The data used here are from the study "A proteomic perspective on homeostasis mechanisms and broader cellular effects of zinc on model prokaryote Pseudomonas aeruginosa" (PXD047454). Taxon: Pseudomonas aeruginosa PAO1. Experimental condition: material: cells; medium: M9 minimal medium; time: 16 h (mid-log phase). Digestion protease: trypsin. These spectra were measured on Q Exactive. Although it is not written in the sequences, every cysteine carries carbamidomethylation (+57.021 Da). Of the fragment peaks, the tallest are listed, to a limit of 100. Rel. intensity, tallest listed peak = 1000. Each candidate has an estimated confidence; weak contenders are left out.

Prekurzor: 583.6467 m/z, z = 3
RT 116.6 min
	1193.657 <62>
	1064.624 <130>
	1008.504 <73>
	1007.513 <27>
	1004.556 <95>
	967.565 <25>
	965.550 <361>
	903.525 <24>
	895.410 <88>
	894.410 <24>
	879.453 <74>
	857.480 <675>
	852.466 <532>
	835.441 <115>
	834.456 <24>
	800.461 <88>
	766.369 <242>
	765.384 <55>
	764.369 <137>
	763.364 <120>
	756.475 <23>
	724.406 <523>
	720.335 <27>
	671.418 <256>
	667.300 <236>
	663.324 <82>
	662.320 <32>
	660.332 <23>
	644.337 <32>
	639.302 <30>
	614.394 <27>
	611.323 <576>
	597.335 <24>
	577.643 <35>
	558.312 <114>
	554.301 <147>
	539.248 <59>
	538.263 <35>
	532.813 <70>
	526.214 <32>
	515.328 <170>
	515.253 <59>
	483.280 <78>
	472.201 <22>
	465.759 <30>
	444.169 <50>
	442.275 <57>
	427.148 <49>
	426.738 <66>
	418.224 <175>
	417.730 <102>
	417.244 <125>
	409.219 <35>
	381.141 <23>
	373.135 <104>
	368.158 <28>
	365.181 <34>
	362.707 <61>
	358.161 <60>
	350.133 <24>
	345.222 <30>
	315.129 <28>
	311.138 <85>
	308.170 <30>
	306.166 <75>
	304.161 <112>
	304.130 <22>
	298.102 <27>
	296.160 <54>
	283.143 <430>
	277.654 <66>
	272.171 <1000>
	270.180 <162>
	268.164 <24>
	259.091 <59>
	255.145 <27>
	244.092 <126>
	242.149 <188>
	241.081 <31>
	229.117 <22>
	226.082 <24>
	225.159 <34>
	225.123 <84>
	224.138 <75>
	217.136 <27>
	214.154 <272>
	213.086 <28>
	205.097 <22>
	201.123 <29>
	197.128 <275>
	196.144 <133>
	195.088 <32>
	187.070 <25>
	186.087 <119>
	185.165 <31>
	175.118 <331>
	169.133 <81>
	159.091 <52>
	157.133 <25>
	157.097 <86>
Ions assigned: 175.12 y1+, 304.16 y2+, 417.24 y3+, 554.30 y4+, 277.65 y4++, 611.32 y5+, 306.17 y5++, 724.41 y6+, 362.71 y6++, 852.47 y7+, 426.74 y7++, 965.55 y8+, 483.28 y8++, 1064.62 y9+, 532.81 y9++, 1193.66 y10+, 597.34 y10++, 242.15 b2+, 834.46 y7-H2O+, 835.44 y7-NH3+, 417.73 y7-H2O++, 418.22 y7-NH3++, 224.14 b2-H2O+, 225.12 b2-NH3+, 296.16 b3-NH3+, 409.22 b4-H2O+, 538.26 b5-H2O+, 539.25 b5-NH3+, 667.30 b6-H2O+, 766.37 b7-H2O+, 879.45 b8-H2O+, 1007.51 b9-H2O+, 1008.50 b9-NH3+, 214.15 a2+, 577.64 prec-H2O+++, 186.09 internal AN, 195.09 internal GH, 201.12 internal EV-CO, 226.08 internal NE-H2O, 229.12 internal EV, 241.08 internal EE-H2O, 244.09 internal NE, 259.09 internal EE, 308.17 internal LGH, 315.13 internal ANE, 358.16 internal EEV, 373.14 internal NEE, 444.17 internal ANEE, 472.20 internal NEEV
Top candidate: QLANEEVIQLGHIER, firm
Calculated mass: 1747.9217 Da
Intensity explained: 54%
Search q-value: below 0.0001
From protein: endopeptidase La (PA4576, Q9HVK8)
Position in protein: 518-532
Protein's organism: Pseudomonas aeruginosa
Neutral mass: 1747.918 Da
Apparently also in the isolation window: YFGEGVGIAVR (2+, m/z 584.31): 311.14 b2+, 345.22 y3+, 368.16 b3+, 515.33 y5+, 614.39 y6+, 671.42 y7+, 800.46 y8+, 857.48 y9+